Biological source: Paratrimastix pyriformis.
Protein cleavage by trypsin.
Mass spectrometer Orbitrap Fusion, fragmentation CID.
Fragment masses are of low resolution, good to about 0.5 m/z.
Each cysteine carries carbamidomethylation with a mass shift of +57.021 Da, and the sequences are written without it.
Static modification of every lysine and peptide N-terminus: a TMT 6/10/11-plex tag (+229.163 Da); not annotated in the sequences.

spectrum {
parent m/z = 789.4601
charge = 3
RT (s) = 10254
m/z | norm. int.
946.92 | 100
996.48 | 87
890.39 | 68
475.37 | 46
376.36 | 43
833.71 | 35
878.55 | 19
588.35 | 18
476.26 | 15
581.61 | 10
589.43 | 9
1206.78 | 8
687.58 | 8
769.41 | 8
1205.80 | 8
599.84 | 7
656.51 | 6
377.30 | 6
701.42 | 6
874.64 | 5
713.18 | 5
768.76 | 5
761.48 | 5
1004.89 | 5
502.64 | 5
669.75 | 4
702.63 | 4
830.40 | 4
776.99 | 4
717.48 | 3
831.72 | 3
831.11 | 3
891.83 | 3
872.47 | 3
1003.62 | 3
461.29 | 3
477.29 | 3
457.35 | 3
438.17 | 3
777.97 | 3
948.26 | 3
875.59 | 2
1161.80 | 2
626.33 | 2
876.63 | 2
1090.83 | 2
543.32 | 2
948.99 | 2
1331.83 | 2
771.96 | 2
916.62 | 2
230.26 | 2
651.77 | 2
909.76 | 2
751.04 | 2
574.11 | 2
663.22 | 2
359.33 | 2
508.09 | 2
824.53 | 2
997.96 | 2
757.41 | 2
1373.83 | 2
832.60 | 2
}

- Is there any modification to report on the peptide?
  None to report.

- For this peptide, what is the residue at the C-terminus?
  Lysine, symbol K.

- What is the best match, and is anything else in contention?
  IFVTALESDPAYELLVK
Posterior probability: 99%

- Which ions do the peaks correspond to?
  376.36: y1, 377.30: y1 13C, 457.35: y2-H2O, 475.37: y2, 476.26: y2 13C, 581.61: y8^2+, 588.35: y3, 687.58: b11^2+, 701.42: y4, 761.48: b5, 833.71: b13^2+, 874.64: b6, 875.59: b6 13C, 890.39: b14^2+, 946.92: b15^2+, 996.48: b16^2+, 1003.62: b7, 1090.83: b8, 1161.80: y8, 1205.80: b9, 1373.83: b11

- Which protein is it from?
  ceramide glucosyltransferase (PAPYR_7177, A0ABQ8UHK1), residues 78 to 94.

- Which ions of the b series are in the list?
  b5, b6, b7, b8, b9, b11, b13, b14, b15 and b16.